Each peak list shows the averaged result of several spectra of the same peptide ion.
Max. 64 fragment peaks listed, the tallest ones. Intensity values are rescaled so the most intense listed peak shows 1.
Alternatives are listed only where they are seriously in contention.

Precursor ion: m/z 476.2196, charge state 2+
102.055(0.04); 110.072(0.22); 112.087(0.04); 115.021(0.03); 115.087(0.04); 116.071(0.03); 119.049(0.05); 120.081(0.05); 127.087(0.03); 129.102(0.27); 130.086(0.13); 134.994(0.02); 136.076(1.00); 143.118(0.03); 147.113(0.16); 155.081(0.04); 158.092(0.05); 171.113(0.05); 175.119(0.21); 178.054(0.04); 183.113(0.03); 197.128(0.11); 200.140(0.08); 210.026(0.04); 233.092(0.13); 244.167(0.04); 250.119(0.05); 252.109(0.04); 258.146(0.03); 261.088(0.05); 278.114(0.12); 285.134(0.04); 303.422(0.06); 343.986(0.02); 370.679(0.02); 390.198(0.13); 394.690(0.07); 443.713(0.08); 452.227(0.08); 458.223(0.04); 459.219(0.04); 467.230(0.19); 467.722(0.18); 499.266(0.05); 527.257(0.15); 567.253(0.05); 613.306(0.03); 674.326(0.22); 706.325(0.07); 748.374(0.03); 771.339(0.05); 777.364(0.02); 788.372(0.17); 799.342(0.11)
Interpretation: YNFHNEK, 99%
Modified residues: none | Molecular formula: C43H58N12O13 | Calculated mass: 950.4246 Da | Intensity explained: 58% | Bonds covered: 5 of 6 | Residues whose order the peaks leave open: N5-E6
Assignments: 102.055 is imm. E, 110.072 is imm. H, 120.081 is imm. F, 129.102 is y1-H2O, 130.086 is y1-NH3, 136.076 is imm. Y, 147.113 is y1, 250.119 is a2, 252.109 is internal-HN, 258.146 is y2-H2O, 261.088 is b2-NH3, 278.114 is b2, 285.134 is internal-FH, 390.198 is y3, 394.690 is y6 2+, 527.257 is y4, 674.326 is y5, 771.339 is y6-NH3, 788.372 is y6

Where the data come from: The sample was sourced from Escherichia coli. Ion dissociation was performed by HCD.